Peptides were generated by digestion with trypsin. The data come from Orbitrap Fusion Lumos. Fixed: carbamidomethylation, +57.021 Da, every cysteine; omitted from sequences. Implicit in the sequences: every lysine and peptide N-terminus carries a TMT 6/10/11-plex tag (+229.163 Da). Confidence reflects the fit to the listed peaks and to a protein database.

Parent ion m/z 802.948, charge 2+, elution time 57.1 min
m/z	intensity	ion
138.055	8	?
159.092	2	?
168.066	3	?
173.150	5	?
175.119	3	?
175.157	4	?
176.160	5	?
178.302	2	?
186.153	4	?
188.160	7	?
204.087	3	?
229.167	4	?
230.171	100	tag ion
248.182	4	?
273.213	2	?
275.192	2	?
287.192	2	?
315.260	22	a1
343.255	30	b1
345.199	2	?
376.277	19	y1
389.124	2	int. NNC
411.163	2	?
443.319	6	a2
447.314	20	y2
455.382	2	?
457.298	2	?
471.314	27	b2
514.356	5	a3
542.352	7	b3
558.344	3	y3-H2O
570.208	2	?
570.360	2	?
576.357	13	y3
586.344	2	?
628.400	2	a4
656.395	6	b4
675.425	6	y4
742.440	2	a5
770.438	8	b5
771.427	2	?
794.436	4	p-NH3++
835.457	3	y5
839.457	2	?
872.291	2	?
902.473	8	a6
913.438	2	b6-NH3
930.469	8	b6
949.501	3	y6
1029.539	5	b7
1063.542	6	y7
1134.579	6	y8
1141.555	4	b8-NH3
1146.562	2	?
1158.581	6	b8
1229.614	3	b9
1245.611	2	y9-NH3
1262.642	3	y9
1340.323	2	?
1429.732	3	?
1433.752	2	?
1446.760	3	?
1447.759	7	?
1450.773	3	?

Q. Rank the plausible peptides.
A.
* IQANNCVEAK [99%]

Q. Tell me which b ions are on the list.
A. b1, b2, b3, b4, b5, b6, b7, b8 and b9.

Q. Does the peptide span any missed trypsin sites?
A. None present.